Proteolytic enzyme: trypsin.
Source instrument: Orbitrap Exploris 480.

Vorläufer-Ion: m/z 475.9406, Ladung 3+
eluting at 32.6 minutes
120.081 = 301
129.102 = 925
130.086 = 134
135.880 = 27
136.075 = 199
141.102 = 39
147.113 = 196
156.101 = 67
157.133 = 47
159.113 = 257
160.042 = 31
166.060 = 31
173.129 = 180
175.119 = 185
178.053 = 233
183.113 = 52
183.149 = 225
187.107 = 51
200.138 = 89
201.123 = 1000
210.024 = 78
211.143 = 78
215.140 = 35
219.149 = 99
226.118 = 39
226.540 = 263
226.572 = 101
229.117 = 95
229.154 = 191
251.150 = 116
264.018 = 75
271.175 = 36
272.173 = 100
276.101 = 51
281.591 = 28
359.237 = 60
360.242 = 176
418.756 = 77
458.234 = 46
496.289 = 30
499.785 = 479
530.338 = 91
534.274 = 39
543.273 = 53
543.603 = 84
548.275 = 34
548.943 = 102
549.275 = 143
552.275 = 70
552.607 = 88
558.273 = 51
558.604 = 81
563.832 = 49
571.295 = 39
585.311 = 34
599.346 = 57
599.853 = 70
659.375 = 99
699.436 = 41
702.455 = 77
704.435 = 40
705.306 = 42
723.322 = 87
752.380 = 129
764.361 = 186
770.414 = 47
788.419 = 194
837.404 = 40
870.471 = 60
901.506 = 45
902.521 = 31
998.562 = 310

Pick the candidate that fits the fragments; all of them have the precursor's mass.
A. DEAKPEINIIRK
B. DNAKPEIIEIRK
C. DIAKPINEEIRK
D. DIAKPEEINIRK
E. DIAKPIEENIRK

It's E: DIAKPIEENIRK.

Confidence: 0.99
Labelled peaks:
m/z 147.11: y1
m/z 530.34: y4
m/z 659.38: y5
m/z 788.42: y6
m/z 901.51: y7
m/z 998.56: y8
m/z 499.79: y8++
m/z 563.83: y9++
m/z 599.35: y10++
m/z 229.12: b2
m/z 129.10: y1-H2O
m/z 130.09: y1-NH3
m/z 200.14: y3-NH3++
m/z 770.41: y6-H2O
m/z 201.12: a2
m/z 599.85: y10++ isotope